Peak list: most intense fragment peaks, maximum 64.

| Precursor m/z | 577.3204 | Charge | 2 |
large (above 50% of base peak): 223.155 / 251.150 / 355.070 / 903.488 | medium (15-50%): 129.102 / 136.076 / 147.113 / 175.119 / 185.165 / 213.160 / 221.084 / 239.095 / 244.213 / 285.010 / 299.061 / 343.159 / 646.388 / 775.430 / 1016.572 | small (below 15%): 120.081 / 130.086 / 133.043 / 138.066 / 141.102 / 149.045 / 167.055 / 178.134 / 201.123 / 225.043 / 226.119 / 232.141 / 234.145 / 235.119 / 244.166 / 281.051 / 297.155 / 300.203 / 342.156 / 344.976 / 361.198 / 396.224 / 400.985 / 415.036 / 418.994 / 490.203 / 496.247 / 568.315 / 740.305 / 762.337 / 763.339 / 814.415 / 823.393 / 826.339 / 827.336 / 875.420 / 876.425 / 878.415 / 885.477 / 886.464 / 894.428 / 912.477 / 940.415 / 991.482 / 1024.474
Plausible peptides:
1) HLQEGTLTVR: 99%
Calculated mass: 1152.6251 Da | Precursor mass error: +1.0 ppm | Intensity explained: 35% | Protein: Signal recognition particle subunit SRP54 (SRP54, O15821) | Location: 322-331 | Observed mass: 1152.626 Da
What each peak is: 903.488 y8 | 251.150 b2 | 223.155 a2 | 1016.572 y9 | 775.430 y7 | 175.119 y1 | 646.388 y6 | 886.464 y8-NH3 | 361.198 b3-H2O | 885.477 y8-H2O | 568.315 prec-H2O(2+)

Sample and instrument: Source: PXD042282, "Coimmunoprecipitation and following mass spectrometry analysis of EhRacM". The analysed material came from Entamoeba histolytica HM-1:IMSS. Experimental condition: strain: HM-1:IMSS; material: trophozoites; genotype: empty vector (pEhEx-HA mock); treatment: DSP crosslinking; medium: BIS medium; extract: anti-HA co-immunoprecipitation eluate. Digestion: trypsin. Acquired on Orbitrap Fusion Lumos.